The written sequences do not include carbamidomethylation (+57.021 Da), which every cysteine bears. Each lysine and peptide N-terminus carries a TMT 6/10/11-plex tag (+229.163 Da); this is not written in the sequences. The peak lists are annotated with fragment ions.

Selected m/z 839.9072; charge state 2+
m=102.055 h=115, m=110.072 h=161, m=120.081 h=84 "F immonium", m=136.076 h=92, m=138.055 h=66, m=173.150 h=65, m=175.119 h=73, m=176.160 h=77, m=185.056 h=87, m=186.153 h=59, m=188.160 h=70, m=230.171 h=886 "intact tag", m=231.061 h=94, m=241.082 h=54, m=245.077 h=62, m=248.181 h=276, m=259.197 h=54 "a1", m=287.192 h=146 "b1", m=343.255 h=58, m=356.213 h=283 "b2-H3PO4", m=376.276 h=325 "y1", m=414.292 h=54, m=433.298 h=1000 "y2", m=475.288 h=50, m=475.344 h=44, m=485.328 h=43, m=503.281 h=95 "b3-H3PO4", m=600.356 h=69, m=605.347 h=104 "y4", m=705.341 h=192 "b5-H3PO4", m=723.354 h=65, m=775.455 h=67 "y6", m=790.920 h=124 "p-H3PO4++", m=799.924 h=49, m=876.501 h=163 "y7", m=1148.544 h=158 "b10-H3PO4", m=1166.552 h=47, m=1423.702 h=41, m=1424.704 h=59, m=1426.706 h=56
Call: GS[Phospho]FSDTGLGDGK (good, 95%)
Mods: phosphorylation on S2
Calculated mass: 1677.8017 Da
Intensity explained: 65%
Bond coverage: 6 of 11
Source protein: Thyroid hormone receptor-associated protein 3 (THRAP3, Q9Y2W1)

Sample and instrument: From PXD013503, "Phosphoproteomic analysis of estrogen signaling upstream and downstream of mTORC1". The biological material was derived from Homo sapiens. Experimental condition: strain: MCF-7; material: cells; mixed conditions: estrogen; estrogen plus rapamycin. Mass spectrometer: Q Exactive.